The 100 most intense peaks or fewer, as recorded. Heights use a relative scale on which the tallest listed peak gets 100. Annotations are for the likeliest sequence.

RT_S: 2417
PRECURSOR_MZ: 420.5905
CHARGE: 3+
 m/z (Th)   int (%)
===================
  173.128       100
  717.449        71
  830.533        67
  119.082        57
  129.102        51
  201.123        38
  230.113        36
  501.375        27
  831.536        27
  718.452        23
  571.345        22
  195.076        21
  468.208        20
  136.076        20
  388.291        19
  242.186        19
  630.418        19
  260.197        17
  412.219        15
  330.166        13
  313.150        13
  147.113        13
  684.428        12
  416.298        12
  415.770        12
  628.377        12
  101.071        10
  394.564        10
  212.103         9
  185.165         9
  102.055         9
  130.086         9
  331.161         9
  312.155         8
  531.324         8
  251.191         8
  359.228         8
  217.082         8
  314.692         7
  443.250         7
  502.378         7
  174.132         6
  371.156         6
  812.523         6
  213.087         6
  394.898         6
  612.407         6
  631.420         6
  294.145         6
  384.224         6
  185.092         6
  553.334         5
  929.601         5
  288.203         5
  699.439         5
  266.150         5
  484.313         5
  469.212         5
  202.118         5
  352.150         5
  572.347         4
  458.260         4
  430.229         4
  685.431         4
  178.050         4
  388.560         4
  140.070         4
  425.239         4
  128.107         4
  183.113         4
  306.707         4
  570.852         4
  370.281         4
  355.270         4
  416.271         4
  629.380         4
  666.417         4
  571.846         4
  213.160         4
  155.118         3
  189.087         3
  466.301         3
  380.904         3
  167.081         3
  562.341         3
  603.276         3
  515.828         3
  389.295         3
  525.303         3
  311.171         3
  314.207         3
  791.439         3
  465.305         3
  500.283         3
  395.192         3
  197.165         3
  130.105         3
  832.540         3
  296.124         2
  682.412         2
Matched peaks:
147.113	y1 +K
260.197	y2 +L
388.291	y3 +K
501.375	y4 +L
251.191	y4++
630.418	y5 +E
717.449	y6 +S
359.228	y6++
830.533	y7 +L
415.770	y7++
929.601	y8 +V
465.305	y8++
515.828	y9++ +T
230.113	b2 +TQ
331.161	b3 +T
430.229	b4 +V
129.102	y1-H2O
130.086	y1-NH3
242.186	y2-H2O
370.281	y3-H2O
612.407	y5-H2O
306.707	y5-H2O++
699.439	y6-H2O
812.523	y7-H2O
570.852	y10-H2O++
571.345	y10-NH3++
212.103	b2-H2O
213.087	b2-NH3
313.150	b3-H2O
412.219	b4-H2O
525.303	b5-H2O
202.118	a2
173.128	internal-TV-CO
183.113	internal-TV-H2O
185.165	internal-VL-CO
189.087	internal-SE-CO
201.123	internal-TV
213.160	internal-VL
217.082	internal-SE
312.155	internal-LSE-H2O
314.207	internal-TVL
330.166	internal-LSE
355.270	internal-LKL
443.250	internal-LSEL
458.260	internal-SELK
484.313	internal-ELKL
101.071	imm(Q)
102.055	imm(E)
130.105	y1-H2O iso1
174.132	internal-TV-CO iso1
389.295	y3 iso1
416.271	y7++ iso1
502.378	y4 iso1
571.846	y10-NH3++ iso1
572.347	y10-NH3++ iso2
631.420	y5 iso1
718.452	y6 iso1
831.536	y7 iso1
832.540	y7 iso2
Ranking:
1. TQTVLSELKLK | firm
Molecular formula: C56H102N14O18
Theoretical neutral mass: 1258.7497 Da
Precursor error: +0.0 ppm
Matched intensity: 73%
Bonds covered: 9 of 10
Taxon: Homo sapiens

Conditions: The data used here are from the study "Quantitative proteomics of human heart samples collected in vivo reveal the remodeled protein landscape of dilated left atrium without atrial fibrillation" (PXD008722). Sample source (organism): Homo sapiens. Conditions of this sample: material: right atrium biopsy; clinical group: mitral valve regurgitation; fraction: 1. The proteins had been digested by trypsin. Instrument: Q Exactive; fragmentation: HCD.